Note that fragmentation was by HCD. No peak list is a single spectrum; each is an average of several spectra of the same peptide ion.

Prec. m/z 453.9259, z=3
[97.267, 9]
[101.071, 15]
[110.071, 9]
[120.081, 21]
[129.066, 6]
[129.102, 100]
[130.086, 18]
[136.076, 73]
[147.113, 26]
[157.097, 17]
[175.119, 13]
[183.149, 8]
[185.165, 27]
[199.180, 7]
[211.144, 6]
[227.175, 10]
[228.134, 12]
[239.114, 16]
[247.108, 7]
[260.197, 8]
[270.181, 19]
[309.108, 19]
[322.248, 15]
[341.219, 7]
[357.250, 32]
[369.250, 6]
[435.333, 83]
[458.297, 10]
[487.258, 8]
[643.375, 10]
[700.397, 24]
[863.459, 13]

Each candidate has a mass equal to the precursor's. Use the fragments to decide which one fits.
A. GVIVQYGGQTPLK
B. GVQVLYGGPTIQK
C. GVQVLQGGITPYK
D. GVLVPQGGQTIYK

GVIVQYGGQTPLK, choice A. How many b and y ions does each candidate match? 10 for A, 5 for B, 3 for C and 4 for D.

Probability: 99%
Fragment annotation:
a2	129.102
imm. Y	136.076
y3	357.250
y1	147.113
y7	700.397
b3	270.181
y1-NH3	130.086
b2	157.097
imm. Q	101.071
y8	863.459
VQ internal	228.134
y6	643.375
y4	458.297
y9-H2O^2	487.258
PL-CO internal	183.149
y2	260.197
IVQ internal	341.219
b4	369.250
PL internal	211.144